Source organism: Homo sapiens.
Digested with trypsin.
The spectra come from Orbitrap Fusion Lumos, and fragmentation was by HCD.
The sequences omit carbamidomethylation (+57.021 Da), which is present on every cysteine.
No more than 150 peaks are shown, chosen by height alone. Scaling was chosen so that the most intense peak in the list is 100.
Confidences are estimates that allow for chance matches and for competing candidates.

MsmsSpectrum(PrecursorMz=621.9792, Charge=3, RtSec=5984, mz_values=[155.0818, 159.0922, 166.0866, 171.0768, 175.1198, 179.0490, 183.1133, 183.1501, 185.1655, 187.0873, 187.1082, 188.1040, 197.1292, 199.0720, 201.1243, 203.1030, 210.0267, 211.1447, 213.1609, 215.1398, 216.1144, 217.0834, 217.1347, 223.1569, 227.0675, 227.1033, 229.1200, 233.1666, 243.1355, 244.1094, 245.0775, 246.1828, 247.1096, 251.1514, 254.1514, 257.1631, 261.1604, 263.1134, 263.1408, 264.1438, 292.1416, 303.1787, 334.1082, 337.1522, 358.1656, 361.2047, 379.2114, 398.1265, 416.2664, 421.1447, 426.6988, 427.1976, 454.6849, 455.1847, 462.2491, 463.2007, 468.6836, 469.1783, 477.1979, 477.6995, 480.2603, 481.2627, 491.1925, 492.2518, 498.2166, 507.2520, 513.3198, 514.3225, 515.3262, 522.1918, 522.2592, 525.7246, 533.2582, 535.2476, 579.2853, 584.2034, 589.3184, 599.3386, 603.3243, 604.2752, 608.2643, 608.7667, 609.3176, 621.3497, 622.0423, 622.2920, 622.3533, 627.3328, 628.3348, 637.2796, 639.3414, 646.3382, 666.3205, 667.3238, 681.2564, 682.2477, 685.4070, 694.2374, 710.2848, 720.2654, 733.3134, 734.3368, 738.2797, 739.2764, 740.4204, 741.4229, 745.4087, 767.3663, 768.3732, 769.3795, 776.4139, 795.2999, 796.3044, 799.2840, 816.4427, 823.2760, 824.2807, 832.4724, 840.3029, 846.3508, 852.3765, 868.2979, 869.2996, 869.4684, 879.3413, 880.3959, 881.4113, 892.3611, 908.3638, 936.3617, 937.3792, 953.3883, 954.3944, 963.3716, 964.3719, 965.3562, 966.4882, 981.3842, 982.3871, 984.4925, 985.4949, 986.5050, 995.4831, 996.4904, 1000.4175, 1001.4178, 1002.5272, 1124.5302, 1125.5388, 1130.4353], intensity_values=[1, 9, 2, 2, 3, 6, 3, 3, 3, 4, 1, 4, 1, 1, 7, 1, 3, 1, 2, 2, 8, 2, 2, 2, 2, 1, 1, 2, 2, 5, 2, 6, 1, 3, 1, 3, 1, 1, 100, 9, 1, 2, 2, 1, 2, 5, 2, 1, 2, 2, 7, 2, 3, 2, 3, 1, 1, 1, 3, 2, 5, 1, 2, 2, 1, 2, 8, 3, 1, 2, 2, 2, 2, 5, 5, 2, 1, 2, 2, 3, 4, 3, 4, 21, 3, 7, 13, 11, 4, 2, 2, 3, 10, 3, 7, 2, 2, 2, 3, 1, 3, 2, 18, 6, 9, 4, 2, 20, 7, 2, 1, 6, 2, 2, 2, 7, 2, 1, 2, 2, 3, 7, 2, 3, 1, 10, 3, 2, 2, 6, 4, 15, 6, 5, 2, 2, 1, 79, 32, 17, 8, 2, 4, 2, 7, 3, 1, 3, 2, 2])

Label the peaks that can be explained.
a2 223.1569, y2 246.1828, b2 251.1514, y3 361.2047, b3 379.2114, b4-H2O 462.2491, b4 480.2603, b4+i 481.2627, y4 492.2518, y5 579.2853, a5 599.3386, b5-H2O 609.3176, b5 627.3328, b5+i 628.3348, y6 666.3205, y6+i 667.3238, b6 740.4204, b6+i 741.4229, y7 767.3663, y7+i 768.3732, y7+2i 769.3795, b7 869.4684, b8-H2O 966.4882, b8 984.4925, b8+i 985.4949, b8+2i 986.5050, y9 995.4831, y9+i 996.4904, y10 1124.5302, y10+i 1125.5388

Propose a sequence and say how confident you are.
HLQTFLEN[Deamidated]ITSSMDVK [near certain, 99%]